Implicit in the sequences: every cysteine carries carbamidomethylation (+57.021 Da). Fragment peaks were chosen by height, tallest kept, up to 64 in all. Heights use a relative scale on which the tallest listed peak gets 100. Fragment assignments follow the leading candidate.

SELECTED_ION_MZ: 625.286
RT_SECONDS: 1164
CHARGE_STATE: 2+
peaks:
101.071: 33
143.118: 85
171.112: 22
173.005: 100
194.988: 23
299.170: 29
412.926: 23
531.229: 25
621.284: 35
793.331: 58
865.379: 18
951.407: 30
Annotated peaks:
143.118,a_2
793.331,y_7
621.284,y_5
101.071,imm(Q)
951.407,y_9
299.170,b_3
531.229,y_10-18^2
171.112,b_2
Suggested sequence: AVQSAGDSTEER - probable
Matched intensity: 66%
Cleavages seen: 4 of 11
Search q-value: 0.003
Protein match: Tryptophan synthase (trpAB, B8CEN4)
Neutral mass: 1248.557 Da
Order not fixed by the main ion series: A1-V2, S4-A5, G6-D7, S8-R12

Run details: Log-phase biomass pooled from duplicate cultures; SDS/HEPES lysis, DTT/iodoacetamide, magnetic bead (SP3-like) cleanup, overnight trypsin digestion; reverse-phase LC-MS/MS on a Q Exactive, technical triplicate injections, spectral counting. The sample: organism: Thalassiosira pseudonana; strain: CCMP1335; material: whole cells; treatment: zinc added (no cobalt); time: log phase; medium: EDTA-buffered trace metal seawater medium. Proteins were digested with trypsin. Tandem mass spectra were obtained on Q Exactive.